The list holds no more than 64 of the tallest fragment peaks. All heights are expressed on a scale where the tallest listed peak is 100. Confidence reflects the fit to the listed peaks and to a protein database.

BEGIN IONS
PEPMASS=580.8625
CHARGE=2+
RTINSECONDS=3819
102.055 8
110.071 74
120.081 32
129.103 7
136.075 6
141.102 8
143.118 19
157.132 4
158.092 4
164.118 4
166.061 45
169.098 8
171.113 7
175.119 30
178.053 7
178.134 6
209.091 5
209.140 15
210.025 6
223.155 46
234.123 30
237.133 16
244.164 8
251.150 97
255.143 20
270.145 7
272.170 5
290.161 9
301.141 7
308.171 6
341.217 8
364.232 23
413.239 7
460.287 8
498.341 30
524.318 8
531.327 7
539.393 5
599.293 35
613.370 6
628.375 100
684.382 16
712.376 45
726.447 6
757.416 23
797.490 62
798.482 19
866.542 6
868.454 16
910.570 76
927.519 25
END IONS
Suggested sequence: LHIALDLLPR
How sure: 0.99
Other possibilities: nothing close
Modifications: none
Molecular formula: C54H93N15O13
Bonds covered: 8 of 9
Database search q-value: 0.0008
Observed mass: 1159.710 Da
Stretches of unproven order: none
What each peak is: 110.071 is H immonium, 158.092 is y1-17, 175.119 is y1, 223.155 is a2, 251.150 is b2, 255.143 is y2-17, 272.170 is y2, 364.232 is b3, 413.239 is int. IALD, 498.341 is y4, 524.318 is y9^2+, 613.370 is y5, 726.447 is y6, 797.490 is y7, 910.570 is y8

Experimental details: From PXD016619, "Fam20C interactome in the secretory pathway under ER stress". Source species: Homo sapiens. Sample conditions: strain: HepG2; material: cells; genotype: FLAG-tagged Fam20C overexpression; extract: anti-FLAG immunoprecipitation, in-gel digest. The proteins were cleaved with trypsin. Run on Q Exactive, fragmented with HCD.